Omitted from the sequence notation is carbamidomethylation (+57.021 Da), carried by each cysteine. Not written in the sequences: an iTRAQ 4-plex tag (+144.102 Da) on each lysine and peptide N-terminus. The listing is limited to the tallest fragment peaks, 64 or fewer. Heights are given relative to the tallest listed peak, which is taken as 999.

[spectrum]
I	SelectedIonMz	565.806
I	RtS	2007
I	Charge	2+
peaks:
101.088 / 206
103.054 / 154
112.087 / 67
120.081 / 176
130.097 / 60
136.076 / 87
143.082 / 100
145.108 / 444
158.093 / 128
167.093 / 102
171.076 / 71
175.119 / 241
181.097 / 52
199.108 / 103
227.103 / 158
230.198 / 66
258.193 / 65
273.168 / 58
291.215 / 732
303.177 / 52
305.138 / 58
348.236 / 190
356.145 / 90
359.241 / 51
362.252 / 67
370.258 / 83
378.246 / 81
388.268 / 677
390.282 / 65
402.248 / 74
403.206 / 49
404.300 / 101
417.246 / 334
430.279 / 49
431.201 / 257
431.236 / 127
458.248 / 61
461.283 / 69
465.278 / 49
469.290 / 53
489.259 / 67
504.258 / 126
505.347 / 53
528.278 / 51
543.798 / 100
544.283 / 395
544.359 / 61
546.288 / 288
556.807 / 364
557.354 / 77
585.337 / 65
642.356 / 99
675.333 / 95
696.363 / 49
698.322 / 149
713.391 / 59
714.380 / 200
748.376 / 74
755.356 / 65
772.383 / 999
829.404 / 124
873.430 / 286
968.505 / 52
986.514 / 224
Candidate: LTPEEIER (90%)
Mods: only the fixed ones
Bonds covered: 6 of 7
Measured neutral mass: 1129.597 Da
Residues whose order the peaks leave open: I6-E7
Peak assignments:
y6: 772.383
whole tag: 145.108
prec-H2O^2: 556.807
y3: 417.246
y4: 546.288
y7: 873.430
y1: 175.119
b5: 714.380
y1-NH3: 158.093
y5: 675.333
internal PEE: 356.145
imm R-NH3: 112.087
a1: 230.198
b1: 258.193
y6-NH3: 755.356
b4: 585.337
b2: 359.241
y4-H2O: 528.278
b5-H2O: 696.363

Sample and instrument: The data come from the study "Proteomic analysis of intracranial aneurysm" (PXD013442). The sample was obtained from Homo sapiens. The sample: material: brain vessel tissue; groups in itraq mix: control and three intracranial aneurysm subgroups (pooled). Proteins were digested with trypsin. Instrument: LTQ Orbitrap, HCD.